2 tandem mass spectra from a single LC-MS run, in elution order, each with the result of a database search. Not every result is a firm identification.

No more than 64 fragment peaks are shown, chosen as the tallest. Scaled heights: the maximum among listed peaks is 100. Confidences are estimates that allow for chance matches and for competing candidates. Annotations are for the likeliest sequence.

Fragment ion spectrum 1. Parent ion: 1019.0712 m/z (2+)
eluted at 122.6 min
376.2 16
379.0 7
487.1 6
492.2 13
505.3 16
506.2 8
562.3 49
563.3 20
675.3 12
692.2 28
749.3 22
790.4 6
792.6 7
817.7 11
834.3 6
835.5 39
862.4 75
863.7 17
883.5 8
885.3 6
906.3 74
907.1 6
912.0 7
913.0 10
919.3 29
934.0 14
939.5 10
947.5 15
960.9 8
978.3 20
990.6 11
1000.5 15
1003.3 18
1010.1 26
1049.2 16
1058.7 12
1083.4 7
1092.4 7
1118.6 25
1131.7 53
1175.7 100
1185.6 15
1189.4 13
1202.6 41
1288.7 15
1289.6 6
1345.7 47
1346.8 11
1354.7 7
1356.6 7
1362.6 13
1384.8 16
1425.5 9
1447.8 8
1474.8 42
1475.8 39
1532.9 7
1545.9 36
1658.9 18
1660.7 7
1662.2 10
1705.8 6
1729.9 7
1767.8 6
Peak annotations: 1175.7 [y9] | 862.4 [b9] | 906.3 [y6] | 1131.7 [b12] | 562.3 [y3] | 1345.7 [y11] | 1474.8 [y12] | 1202.6 [b13] | 835.5 [y5] | 1545.9 [y13] | 919.3 [b10] | 692.2 [b7] | 1010.1 [precursor-H2O^2+] | 1118.6 [y8] | 749.3 [b8] | 1658.9 [y14] | 376.2 [y1] | 505.3 [y2] | 1288.7 [y10] | 1000.5 [b11-H2O] | 934.0 [y16^2+] | 1362.6 [b14] | 492.2 [b5] | 675.3 [y4] | 1346.8 [y11 iso1] | 990.6 [a11] | 1447.8 [a15] | 1729.9 [y15] | 379.0 [b4] | 1532.9 [b16] | 1289.6 [y10 iso1] | 487.1 [y2-H2O] | 834.3 [a9]
Candidates:
* VAHALAEGLGVIAC(+57.02)IGEK(+229.16) (confidence 0.99)
Residues whose order the peaks leave open: V1-A2, V11-I12

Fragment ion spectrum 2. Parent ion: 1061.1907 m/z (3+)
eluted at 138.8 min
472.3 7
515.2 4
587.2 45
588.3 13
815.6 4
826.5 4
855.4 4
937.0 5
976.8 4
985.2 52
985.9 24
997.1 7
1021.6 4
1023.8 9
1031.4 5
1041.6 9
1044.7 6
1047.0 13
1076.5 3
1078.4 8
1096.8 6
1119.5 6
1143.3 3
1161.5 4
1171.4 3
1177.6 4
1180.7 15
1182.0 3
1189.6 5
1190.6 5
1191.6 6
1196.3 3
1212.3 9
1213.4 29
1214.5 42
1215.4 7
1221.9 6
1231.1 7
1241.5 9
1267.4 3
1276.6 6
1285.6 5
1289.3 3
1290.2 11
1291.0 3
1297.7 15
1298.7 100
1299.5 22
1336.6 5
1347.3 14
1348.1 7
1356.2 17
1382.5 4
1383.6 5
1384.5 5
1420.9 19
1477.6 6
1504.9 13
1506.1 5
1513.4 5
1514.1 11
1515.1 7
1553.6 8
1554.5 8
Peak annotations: 985.2 [b15^2+] | 587.2 [b3] | 1213.4 [y11] | 588.3 [b3 iso1] | 1241.5 [y22^2+] | 1554.5 [y14 iso1] | 1553.6 [y14] | 472.3 [b2] | 997.1 [y18^2+] | 1189.6 [b8] | 1190.6 [b8 iso1] | 855.4 [y15^2+] | 1171.4 [b8-H2O] | 1076.5 [b7]
Candidates:
* (+229.16)-LEN(+0.98)NMLMLPSVRPQDAGTYVC(+57.02)TATNR (confidence 0.65)
* (+229.16)-LENN(+0.98)MLMLPSVRPQDAGTYVC(+57.02)TATNR (confidence 0.05)

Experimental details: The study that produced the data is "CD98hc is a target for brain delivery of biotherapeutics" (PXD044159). The sample originates from Homo sapiens. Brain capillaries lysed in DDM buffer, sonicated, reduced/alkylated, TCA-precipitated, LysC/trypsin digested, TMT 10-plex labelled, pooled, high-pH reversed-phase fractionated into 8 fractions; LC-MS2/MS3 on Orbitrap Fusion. For digestion, trypsin was used. The measurements used Orbitrap Fusion as the mass spectrometer and CID for fragmentation. Fragments were measured at unit resolution, so match them within 0.5 m/z.